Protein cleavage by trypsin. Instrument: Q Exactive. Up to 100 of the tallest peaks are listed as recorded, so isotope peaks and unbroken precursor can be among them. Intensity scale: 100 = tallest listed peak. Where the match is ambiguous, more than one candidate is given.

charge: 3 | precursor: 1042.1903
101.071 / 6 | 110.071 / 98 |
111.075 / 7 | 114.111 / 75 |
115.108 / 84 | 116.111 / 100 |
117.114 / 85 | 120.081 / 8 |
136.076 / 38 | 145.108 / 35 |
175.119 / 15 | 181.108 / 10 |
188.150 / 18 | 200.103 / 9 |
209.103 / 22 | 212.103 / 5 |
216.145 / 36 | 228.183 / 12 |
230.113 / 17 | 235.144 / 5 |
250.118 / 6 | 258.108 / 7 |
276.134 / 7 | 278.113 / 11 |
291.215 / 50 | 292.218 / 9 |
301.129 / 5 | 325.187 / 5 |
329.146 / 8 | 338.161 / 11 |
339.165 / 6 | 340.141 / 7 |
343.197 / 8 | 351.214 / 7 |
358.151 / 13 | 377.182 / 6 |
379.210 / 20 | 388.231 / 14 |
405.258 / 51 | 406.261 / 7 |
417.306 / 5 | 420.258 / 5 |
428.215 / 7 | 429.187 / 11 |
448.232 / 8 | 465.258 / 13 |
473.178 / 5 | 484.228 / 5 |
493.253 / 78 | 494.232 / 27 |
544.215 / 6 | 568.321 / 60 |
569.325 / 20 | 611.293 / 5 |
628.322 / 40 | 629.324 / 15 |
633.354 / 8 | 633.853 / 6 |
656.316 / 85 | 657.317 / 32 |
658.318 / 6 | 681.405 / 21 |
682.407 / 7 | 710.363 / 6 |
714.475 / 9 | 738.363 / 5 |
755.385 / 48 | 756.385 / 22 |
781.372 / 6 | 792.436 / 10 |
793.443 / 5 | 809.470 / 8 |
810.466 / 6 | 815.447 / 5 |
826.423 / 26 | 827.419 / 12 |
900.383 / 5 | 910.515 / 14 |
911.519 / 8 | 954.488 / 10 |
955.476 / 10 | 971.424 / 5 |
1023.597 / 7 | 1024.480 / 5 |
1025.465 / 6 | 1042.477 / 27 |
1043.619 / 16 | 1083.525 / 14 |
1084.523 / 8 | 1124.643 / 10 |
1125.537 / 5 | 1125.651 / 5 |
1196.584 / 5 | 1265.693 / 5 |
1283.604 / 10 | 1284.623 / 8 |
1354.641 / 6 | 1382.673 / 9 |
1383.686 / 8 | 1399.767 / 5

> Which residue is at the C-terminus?
K, that is, lysine.

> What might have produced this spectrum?
(+144.10)-AYNYVAQEVDGYHAFQTLTQIYNK(+144.10)
Estimated confidence: 99%

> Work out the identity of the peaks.
116.111 reporter, 110.071 imm(H), 656.316 b4, 117.114 reporter, 115.108 reporter, 493.253 b3, 114.111 reporter, 568.321 y3, 405.258 y2, 291.215 y1, 755.385 b5, 628.322 a4, 136.076 imm(Y), 216.145 b1, 145.108 whole tag, 657.317 b4 isotope, 826.423 b6, 756.385 b5 isotope, 209.103 internal-HA, 681.405 y4, 569.325 y3 isotope, 379.210 b2, 188.150 a1, 230.113 internal-QT, 629.324 a4 isotope, 910.515 y6, 388.231 y2-NH3, 1083.525 b8, 358.151 internal-GYH, 465.258 a3, 827.419 b6 isotope, 278.113 internal-YN, 429.187 internal-GYHA, 954.488 b7, 181.108 internal-HA-CO, 792.436 y5-NH3, 1124.643 y8, 200.103 internal-AQ, 292.218 y1 isotope, 1084.523 b8 isotope, 911.519 y6 isotope, 120.081 imm(F), 809.470 y5, 329.146 internal-AQE, 343.197 internal-QTL, 406.261 y2 isotope, 351.214 a2, 276.134 internal-FQ, 682.407 y4 isotope, 258.108 internal-QE, 428.215 internal-VAQE, 111.075 imm(H) isotope, 1023.597 y7, 250.118 internal-YN-CO, 377.182 internal-NYV, 101.071 imm(Q), 658.318 b4 2nd isotope, 810.466 y5 isotope, 1354.641 b11, 738.363 b5-NH3, 301.129 internal-YH, 325.187 internal-QTL-H2O, 473.178 internal-DGYH, 793.443 y5-NH3 isotope, 1399.767 y10, 1125.651 y8 isotope, 212.103 internal-QT-H2O, 484.228 internal-HAFQ

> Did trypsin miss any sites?
No, none.

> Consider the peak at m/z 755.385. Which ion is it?
Ion b5 is the peak at m/z 755.385: the first 5 residues (AYNYV), charge 1+.

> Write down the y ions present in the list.
y1, y2, y3, y4, y5, y6, y7, y8 and y10.